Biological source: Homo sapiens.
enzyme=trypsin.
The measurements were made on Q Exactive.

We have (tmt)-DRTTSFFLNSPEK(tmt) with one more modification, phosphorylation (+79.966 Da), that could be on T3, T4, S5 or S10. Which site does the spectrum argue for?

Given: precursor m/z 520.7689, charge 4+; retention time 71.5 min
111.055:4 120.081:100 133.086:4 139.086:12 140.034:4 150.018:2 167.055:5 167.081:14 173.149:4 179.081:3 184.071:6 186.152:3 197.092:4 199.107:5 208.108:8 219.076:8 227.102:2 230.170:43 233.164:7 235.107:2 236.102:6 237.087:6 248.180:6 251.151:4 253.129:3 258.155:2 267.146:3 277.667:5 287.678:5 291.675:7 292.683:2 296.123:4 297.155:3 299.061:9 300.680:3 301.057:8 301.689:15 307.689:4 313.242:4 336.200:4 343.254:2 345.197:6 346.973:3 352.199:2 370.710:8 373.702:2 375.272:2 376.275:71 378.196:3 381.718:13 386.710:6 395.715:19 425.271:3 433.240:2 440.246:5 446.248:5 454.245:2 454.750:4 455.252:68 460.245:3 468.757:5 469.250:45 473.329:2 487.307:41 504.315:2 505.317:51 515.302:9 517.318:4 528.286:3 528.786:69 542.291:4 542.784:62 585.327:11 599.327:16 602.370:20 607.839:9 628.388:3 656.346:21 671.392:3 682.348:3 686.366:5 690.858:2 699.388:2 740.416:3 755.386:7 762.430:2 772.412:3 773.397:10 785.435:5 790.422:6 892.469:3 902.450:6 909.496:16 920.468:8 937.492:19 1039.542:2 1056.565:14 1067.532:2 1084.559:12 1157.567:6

Site = S10; peptide = (tmt)-DRTTSFFLNS(ph)PEK(tmt). b6++ at 469.250, b7++ at 542.784 and b9++ at 656.346 can be matched with the modification on S10, but not with it on S5. Ion evidence (b6++ at 469.250, b7++ at 542.784 and b9++ at 656.346) fits S10, not T4. Fits S10, not T3: b6++ at 469.250, b7++ at 542.784 and b9++ at 656.346.

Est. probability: 99%
Fragment annotation: 376.275 y1+ | 505.317 y2+ | 602.370 y3+ | 301.689 y3++ | 345.197 b1+ | 251.151 b2++ | 352.199 b4++ | 790.422 b5+ | 395.715 b5++ | 937.492 b6+ | 469.250 b6++ | 1084.559 b7+ | 542.784 b7++ | 599.327 b8++ | 656.346 b9++ | 487.307 y2-H2O+ | 292.683 y3-H2O++ | 671.392 y4-H3PO4+ | 336.200 y4-H3PO4++ | 785.435 y5-H3PO4+ | 686.366 b4-NH3+ | 772.412 b5-H2O+ | 773.397 b5-NH3+ | 386.710 b5-H2O++ | 920.468 b6-NH3+ | 460.245 b6-H2O++ | 1067.532 b7-NH3+ | 690.858 b10-H3PO4++ | 762.430 a5+ | 909.496 a6+ | 1056.565 a7+ | 199.107 PE-CO internal | 227.102 PE internal | 235.107 SF internal | 258.155 RT internal | 120.081 immonium F | 230.170 whole tag